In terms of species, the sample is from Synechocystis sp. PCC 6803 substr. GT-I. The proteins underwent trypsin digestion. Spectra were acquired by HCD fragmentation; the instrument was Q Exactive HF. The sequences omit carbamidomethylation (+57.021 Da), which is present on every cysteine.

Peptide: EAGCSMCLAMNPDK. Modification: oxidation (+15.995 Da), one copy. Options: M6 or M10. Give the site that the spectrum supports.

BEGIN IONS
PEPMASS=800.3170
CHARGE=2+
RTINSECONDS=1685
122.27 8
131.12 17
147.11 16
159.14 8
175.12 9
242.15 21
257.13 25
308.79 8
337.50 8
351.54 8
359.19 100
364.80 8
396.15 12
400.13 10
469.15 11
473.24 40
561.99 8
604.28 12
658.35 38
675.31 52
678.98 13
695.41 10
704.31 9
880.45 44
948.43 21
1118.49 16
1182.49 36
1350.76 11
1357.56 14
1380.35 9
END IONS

Site: M6. Peptide: EAGCSM[+15.9949]CLAMNPDK. Putting the modification on M6 matches y5 at 604.28, y6 at 675.31 and y8 at 948.43; putting it on M10 does not.

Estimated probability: 99%
Interpreted peaks: y1 147.11 | y3 359.19 | y4 473.24 | y5 604.28 | y6 675.31 | y8 948.43 | y10 1182.49 | y10-CH4SO 1118.49 | b4-H2O 400.13